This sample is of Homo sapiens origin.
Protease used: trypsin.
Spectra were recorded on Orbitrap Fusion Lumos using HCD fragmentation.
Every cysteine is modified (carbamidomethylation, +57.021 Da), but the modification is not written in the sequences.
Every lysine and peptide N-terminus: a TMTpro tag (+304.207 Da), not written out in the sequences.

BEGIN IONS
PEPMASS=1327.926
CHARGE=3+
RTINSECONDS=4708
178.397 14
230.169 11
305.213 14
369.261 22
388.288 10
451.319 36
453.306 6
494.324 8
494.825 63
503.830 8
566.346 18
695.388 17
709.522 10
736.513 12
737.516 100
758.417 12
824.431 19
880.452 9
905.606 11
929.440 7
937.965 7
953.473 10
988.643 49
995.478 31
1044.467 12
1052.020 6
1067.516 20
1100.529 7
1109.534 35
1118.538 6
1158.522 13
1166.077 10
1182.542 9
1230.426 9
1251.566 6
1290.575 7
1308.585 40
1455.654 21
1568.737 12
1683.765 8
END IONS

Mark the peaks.
305.21,whole tag
369.26,b1²⁺
451.32,y1
453.31,b3²⁺
494.83,b4-H3PO4²⁺
566.35,y2
695.39,y3
709.52,a1
737.52,b1
758.42,b9-H3PO4²⁺
824.43,y4
880.45,b11-H3PO4²⁺
905.61,b3
929.44,b11²⁺
937.97,b12-H3PO4²⁺
953.47,y5
988.64,b4-H3PO4
995.48,b13-H3PO4²⁺
1044.47,b13²⁺
1052.02,b14-H3PO4²⁺
1067.52,y6
1109.53,b15-H3PO4²⁺
1158.52,b15²⁺
1166.08,b16-H3PO4²⁺
1182.54,y7
1251.57,y8-H3PO4
1308.59,y9-H3PO4
1455.65,y10-H3PO4
1568.74,y11-H3PO4
1683.77,y12-H3PO4

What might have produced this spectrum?
KPAT(ph)PAEDDEDDDIDLFGS(ph)DNEEEDK
Probability: 99%

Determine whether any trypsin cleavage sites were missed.
No, none.

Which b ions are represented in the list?
b1, b3, b11, b13 and b15.

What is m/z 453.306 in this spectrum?
The ion b3²⁺ accounts for m/z 453.306: the first 3 residues (KPA), charge 2+.